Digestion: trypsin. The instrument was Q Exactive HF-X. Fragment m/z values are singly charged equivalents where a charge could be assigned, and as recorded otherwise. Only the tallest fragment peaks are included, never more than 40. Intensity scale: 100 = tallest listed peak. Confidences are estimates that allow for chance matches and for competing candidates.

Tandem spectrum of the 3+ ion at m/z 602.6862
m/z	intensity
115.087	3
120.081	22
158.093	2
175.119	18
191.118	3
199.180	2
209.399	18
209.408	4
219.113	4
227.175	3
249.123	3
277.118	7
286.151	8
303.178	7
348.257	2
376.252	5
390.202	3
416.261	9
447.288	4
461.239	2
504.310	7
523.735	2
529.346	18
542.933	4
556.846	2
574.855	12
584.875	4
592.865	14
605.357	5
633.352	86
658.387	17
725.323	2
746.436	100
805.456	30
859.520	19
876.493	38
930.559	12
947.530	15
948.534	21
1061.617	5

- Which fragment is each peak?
  F immonium 120.08
y1-NH3+ 158.09
y1+ 175.12
AF-CO internal 191.12
LL-CO internal 199.18
AF internal 219.11
LL internal 227.18
FE-CO internal 249.12
FE internal 277.12
y2-NH3+ 286.15
y2+ 303.18
a1+ 348.26
b1+ 376.25
FEL internal 390.20
y3+ 416.26
b2+ 447.29
AFEL internal 461.24
b3+ 504.31
y4+ 529.35
a4+ 605.36
b4+ 633.35
y5+ 658.39
b5+ 746.44
y6+ 805.46
b6+ 859.52
y7+ 876.49
b7+ 930.56
y8+ 947.53

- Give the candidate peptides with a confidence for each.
  1. (+304.21)-AAGELLAAFELIQR 0.99

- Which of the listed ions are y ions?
  y1, y2, y3, y4, y5, y6, y7 and y8.

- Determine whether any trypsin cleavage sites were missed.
  The peptide contains none.

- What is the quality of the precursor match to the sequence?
  A theoretical m/z of 602.6863 puts the error at -0.2 ppm.